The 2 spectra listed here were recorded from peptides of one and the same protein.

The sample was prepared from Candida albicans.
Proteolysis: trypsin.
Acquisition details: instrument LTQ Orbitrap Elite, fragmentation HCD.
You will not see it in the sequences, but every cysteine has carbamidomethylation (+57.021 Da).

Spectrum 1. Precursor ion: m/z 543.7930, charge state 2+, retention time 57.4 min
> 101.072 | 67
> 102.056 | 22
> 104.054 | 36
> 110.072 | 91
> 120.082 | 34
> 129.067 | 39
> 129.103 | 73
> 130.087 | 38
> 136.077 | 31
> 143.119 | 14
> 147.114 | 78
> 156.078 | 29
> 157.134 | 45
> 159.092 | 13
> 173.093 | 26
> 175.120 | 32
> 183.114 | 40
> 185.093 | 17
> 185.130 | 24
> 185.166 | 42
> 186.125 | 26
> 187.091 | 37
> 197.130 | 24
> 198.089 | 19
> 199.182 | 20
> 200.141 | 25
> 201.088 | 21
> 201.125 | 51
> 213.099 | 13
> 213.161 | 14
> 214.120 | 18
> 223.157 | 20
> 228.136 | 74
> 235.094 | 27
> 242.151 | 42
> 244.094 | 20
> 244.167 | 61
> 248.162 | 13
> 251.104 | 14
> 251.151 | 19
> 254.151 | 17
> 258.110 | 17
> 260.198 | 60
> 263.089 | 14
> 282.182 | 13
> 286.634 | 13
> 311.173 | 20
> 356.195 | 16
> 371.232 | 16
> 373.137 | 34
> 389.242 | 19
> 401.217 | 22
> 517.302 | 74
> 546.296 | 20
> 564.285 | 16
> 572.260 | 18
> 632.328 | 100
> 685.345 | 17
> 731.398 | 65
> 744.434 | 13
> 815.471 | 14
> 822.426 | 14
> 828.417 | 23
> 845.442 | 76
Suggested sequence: GALNVDGAELK
Confidence: 0.90
Fragment assignments: {"147.114": "y(1)", "260.198": "y(2)", "389.242": "y(3)", "517.302": "y(5)", "632.328": "y(6)", "731.398": "y(7)", "845.442": "y(8)", "129.067": "b(2)", "242.151": "b(3)", "356.195": "b(4)", "129.103": "y(1)-H2O", "130.087": "y(1)-NH3", "371.232": "y(3)-H2O", "828.417": "y(8)-NH3", "101.072": "a(2)", "244.094": "internal-DGA", "258.110": "internal-GAE", "373.137": "internal-DGAE", "102.056": "immonium E"}

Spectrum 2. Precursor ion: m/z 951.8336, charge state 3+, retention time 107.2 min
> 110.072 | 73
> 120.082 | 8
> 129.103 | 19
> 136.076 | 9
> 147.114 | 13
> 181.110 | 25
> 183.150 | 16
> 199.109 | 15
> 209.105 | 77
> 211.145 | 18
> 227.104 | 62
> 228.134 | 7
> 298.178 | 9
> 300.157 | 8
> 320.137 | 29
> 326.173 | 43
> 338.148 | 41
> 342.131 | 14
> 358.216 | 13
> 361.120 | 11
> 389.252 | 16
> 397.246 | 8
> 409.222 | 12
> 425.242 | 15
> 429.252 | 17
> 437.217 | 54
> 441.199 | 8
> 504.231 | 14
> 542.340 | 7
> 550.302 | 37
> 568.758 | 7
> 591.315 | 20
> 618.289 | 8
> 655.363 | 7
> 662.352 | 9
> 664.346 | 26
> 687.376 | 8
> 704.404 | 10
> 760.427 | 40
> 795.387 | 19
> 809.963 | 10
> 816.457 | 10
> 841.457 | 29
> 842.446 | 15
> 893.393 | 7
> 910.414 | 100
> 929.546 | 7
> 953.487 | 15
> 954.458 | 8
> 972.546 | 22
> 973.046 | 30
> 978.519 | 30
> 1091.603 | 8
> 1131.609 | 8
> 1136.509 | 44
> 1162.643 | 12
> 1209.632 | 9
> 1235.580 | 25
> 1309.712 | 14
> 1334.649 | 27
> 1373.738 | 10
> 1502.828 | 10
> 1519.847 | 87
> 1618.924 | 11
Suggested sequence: HAEVINMDPEVVPLFAIHHISDNKK
Confidence: 0.99
Fragment assignments: {"147.114": "y(1)", "389.252": "y(3)", "591.315": "y(5)", "704.404": "y(6)", "841.457": "y(7)", "978.519": "y(8)", "1091.603": "y(9)", "1162.643": "y(10)", "1309.712": "y(11)", "655.363": "y(11)²⁺", "1519.847": "y(13)", "760.427": "y(13)²⁺", "1618.924": "y(14)", "809.963": "y(14)²⁺", "972.546": "y(17)²⁺", "209.105": "b(2)", "338.148": "b(3)", "437.217": "b(4)", "550.302": "b(5)", "664.346": "b(6)", "795.387": "b(7)", "910.414": "b(8)", "1136.509": "b(10)", "568.758": "b(10)²⁺", "1235.580": "b(11)", "618.289": "b(11)²⁺", "1334.649": "b(12)", "129.103": "y(1)-H2O", "687.376": "y(6)-NH3", "1502.828": "y(13)-NH3", "320.137": "b(3)-H2O", "893.393": "b(8)-NH3", "181.110": "a(2)", "409.222": "a(4)", "183.150": "internal-PL-CO", "199.109": "internal-PE-CO", "211.145": "internal-PL", "227.104": "internal-PE", "228.134": "internal-IN", "300.157": "internal-AEV", "326.173": "internal-PEV", "342.131": "internal-DPE", "358.216": "internal-PLF", "361.120": "internal-NMD", "425.242": "internal-PEVV", "429.252": "internal-PLFA", "441.199": "internal-DPEV", "542.340": "internal-PLFAI", "110.072": "immonium H", "120.082": "immonium F", "973.046": "y(17)²⁺ isotope"}

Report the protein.
protein disulfide-isomerase (PDI1, A0A1D8PR99).

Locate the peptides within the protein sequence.
HAEVINMDPEVVPLFAIHHISDNKK (321-345), GALNVDGAELK (510-520).

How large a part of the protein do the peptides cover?
In residues: 36 of 559, or 6%.